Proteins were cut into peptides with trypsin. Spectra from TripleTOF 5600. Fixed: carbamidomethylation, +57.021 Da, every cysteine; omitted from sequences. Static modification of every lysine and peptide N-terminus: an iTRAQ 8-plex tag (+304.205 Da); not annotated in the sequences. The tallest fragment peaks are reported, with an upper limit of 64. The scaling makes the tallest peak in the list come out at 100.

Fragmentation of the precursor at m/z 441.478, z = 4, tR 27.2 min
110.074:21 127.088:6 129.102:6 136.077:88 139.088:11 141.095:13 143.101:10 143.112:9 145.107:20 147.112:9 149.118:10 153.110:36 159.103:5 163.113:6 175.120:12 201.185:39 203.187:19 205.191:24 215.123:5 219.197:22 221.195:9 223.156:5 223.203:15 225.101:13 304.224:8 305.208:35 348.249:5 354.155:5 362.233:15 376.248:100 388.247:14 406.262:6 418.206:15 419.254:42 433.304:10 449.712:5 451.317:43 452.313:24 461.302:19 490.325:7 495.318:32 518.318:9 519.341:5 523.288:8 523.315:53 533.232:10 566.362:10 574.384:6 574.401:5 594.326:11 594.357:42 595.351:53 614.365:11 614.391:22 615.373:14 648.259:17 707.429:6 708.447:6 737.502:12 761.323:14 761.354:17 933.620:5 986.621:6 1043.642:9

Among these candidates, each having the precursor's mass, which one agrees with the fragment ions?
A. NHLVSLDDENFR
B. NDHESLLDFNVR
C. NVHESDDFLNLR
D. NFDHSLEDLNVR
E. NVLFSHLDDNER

Choice E, NVLFSHLDDNER.

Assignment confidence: 99%
Identified fragments:
175.120 → y1
418.206 → y3
533.232 → y4
648.259 → y5
761.354 → y6
449.712 → y7(2+)
419.254 → b1
518.318 → b2
614.391 → b3-NH3
490.325 → a2
110.074 → imm(H)